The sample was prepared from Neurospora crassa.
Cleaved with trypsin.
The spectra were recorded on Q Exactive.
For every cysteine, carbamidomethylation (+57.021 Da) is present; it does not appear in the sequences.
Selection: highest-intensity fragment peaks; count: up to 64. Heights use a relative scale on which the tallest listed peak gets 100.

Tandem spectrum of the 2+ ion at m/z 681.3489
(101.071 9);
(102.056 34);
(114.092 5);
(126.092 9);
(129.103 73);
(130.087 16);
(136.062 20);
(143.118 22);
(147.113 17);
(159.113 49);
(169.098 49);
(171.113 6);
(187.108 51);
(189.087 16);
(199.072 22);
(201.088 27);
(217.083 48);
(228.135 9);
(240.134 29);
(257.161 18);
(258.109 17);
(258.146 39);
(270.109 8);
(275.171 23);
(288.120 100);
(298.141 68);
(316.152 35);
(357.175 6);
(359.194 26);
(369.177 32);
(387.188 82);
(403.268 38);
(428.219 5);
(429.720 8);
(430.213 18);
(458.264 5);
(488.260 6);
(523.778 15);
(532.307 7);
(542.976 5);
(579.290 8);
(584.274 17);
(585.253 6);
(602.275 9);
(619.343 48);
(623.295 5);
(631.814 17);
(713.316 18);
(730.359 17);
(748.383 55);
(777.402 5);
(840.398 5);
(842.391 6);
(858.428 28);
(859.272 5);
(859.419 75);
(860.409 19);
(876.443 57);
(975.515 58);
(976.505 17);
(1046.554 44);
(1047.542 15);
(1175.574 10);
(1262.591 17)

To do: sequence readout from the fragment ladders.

Converting the precursor at m/z 681.3489 (2+) to neutral mass gives 1360.683 Da.

y ions, from the C-terminus, starting at water plus a proton (19.018):
y1 147.113: +128.095 = K
y2 275.171: +128.058 = Q
y3 403.268: +128.097 = K
y4 532.307: +129.039 = E
y5 619.343: +87.036 = S
y6 748.383: +129.040 = E
y7 876.443: +128.060 = Q
y8 975.515: +99.072 = V
y9 1046.554: +71.039 = A
Step from the last y ion to MH+: 315.14 = a gap that may be E + W (this step gives no order)

b ladder, read from the N-terminal end, beginning with a proton (1.007):
b2 187.108: +186.101 = a gap that may be S + V (this step gives no order)
b3 316.152: +129.044 = E
b4 387.188: +71.036 = A

These singly charged ions give only part of the sequence: {186.101}EAVQESEKQK.

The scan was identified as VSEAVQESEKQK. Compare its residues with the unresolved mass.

186.101: VS, 186.100 by calculation
Its calculated mass is 1360.683 Da, and the precursor gives 1360.683.

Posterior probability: 0.99
Fragment matches:
m/z 101.071: imm(Q)
m/z 102.056: imm(E)
m/z 129.103: y1-H2O+
m/z 130.087: y1-NH3+
m/z 143.118: int(AV-CO)
m/z 147.113: y1+
m/z 159.113: a2+
m/z 169.098: b2-H2O+
m/z 171.113: int(AV)
m/z 187.108: b2+
m/z 189.087: int(SE-CO)
m/z 199.072: int(SE-H2O)
m/z 201.088: int(EA)
m/z 217.083: int(SE)
m/z 228.135: int(VQ)
m/z 257.161: y2-H2O+
m/z 258.109: int(QE)
m/z 258.146: y2-NH3+
m/z 270.109: int(SEA-H2O)
m/z 275.171: y2+
m/z 288.120: int(SEA)
m/z 298.141: b3-H2O+
m/z 316.152: b3+
m/z 357.175: int(VQE)
m/z 359.194: a4+
m/z 369.177: b4-H2O+
m/z 387.188: b4+
m/z 403.268: y3+
m/z 429.720: y7-H2O++
m/z 430.213: y7-NH3++
m/z 488.260: y8++
m/z 523.778: y9++
m/z 532.307: y4+
m/z 579.290: y10-H2O++
m/z 619.343: y5+
m/z 623.295: y11-NH3++
m/z 631.814: y11++
m/z 748.383: y6+
m/z 858.428: y7-H2O+
m/z 859.419: y7-NH3+
m/z 876.443: y7+
m/z 975.515: y8+
m/z 1046.554: y9+
m/z 1175.574: y10+